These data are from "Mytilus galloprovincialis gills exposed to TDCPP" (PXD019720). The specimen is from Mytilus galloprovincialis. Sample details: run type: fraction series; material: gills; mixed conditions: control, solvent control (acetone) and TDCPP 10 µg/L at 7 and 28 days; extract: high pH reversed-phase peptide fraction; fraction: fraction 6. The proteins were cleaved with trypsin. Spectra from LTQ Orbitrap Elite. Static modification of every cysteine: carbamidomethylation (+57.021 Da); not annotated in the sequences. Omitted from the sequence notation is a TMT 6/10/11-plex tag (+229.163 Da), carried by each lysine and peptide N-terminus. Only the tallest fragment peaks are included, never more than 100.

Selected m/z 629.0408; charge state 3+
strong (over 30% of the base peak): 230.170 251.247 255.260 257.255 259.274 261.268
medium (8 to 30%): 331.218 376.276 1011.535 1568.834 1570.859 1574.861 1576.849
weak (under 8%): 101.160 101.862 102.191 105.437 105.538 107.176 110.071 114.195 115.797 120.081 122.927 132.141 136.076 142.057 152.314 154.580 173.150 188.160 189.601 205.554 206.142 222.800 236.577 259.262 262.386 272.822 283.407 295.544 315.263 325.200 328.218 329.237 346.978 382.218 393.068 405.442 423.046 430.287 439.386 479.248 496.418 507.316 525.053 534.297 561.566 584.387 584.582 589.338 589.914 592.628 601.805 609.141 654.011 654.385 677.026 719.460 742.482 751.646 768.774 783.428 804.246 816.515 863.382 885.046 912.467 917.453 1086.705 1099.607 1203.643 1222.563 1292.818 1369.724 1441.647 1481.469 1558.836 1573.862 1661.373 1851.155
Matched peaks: 120.081 -> immonium F, 230.170 -> whole tag, 331.218 -> b1, 376.276 -> y1, 430.287 -> b2, 507.316 -> y2, 654.385 -> y3, 783.428 -> y4, 912.467 -> y5, 1011.535 -> y6
Best candidate: TVSKVEEFMK (prob. 0.90)
Chemical formula: C77[13C]12H148N15[15N]3O23S; Theoretical neutral mass: 1884.0999 Da; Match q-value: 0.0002; Protein's organism: Mytilus galloprovincialis; Residues the ladder does not order: S3-K4